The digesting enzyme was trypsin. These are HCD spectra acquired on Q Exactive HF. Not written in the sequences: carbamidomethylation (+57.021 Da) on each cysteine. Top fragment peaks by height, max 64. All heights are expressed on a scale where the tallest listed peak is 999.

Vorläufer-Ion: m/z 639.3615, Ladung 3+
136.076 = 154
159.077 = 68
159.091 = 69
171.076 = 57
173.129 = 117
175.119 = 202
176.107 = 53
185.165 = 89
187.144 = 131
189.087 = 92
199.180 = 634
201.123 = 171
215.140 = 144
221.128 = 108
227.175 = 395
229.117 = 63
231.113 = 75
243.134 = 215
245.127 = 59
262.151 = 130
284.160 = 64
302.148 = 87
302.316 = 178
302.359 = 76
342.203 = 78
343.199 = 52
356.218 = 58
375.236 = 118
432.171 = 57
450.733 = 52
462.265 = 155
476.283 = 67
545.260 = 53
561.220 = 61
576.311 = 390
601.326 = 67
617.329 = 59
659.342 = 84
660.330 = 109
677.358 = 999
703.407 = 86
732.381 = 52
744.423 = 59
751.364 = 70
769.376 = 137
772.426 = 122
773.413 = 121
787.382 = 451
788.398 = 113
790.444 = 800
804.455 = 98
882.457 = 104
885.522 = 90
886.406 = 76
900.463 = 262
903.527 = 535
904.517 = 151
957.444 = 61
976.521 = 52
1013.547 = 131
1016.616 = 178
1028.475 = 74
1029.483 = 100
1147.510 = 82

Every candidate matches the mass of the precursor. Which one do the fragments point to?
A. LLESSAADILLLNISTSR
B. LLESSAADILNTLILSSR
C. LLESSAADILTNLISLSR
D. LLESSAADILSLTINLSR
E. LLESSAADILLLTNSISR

Option E. In terms of matched b and y ions, the counts are 12 for A, 11 for B, 12 for C, 12 for D and 15 for E.

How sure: confident, 99%
Explained peaks: int(SA) at 159.077, int(SI-CO) at 173.129, y1+ at 175.119, int(LT-CO) at 187.144, a2+ at 199.180, int(SI) at 201.123, int(LT) at 215.140, b2+ at 227.175, int(DI) at 229.117, int(LE) at 243.134, y2-NH3+ at 245.127, y2+ at 262.151, int(DIL) at 342.203, b3+ at 356.218, y3+ at 375.236, y4+ at 462.265, y5+ at 576.311, b6+ at 601.326, y6-H2O+ at 659.342, y6-NH3+ at 660.330, y6+ at 677.358, b8-H2O+ at 769.376, y7-H2O+ at 772.426, y7-NH3+ at 773.413, b8+ at 787.382, y7+ at 790.444, b9-H2O+ at 882.457, y8-H2O+ at 885.522, b9+ at 900.463, y8+ at 903.527, b10+ at 1013.547, y9+ at 1016.616